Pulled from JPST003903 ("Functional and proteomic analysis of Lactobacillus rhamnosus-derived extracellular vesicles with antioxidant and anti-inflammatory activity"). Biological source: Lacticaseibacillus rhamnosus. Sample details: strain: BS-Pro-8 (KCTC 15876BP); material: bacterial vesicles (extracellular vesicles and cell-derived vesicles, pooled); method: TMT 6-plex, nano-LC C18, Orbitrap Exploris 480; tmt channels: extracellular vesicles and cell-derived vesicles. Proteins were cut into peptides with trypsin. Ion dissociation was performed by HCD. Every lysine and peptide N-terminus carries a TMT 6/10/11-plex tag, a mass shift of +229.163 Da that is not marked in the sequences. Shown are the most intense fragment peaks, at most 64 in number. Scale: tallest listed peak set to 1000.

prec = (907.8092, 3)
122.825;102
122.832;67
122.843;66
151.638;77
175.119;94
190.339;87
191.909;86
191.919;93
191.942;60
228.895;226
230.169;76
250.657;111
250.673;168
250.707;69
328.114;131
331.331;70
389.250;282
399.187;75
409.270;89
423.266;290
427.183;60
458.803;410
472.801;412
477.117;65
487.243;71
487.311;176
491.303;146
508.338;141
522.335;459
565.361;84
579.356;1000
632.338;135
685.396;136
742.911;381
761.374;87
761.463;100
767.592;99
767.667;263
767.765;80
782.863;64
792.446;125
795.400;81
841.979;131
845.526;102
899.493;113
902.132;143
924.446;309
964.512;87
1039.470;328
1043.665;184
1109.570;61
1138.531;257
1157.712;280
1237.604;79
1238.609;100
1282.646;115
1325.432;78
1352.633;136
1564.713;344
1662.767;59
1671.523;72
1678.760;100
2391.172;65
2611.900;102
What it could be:
1. SKGNVVNPDDVVDEYGADTLR - near certain
Formula: C111[13C]8H191N29[15N]2O41 | Calculated mass: 2720.4023 Da | Error: +1.3 ppm | Matched intensity: 63% | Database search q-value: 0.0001 | Source protein: Leucine--tRNA ligase (leuS, A0AAP8J3I6) | Location: 579-599 | Measured neutral mass: 2720.406 Da
Peak assignments:
175.119,y1
230.169,whole tag
328.114,PDD internal
389.250,y3
423.266,b4^2
427.183,PDDV internal
472.801,b5^2
522.335,b6^2
579.356,b7^2
632.338,y6
685.396,b9^2
742.911,b10^2
782.863,y14^2
792.446,b11^2
795.400,y7
841.979,b12^2
845.526,b4
899.493,b13^2
902.132,prec-NH3^3
924.446,y8
1039.470,y9
1043.665,b6
1109.570,b17^2
1138.531,y10
1157.712,b7
1237.604,y11
1238.609,y11+i
1352.633,y12
1564.713,y14
1678.760,y15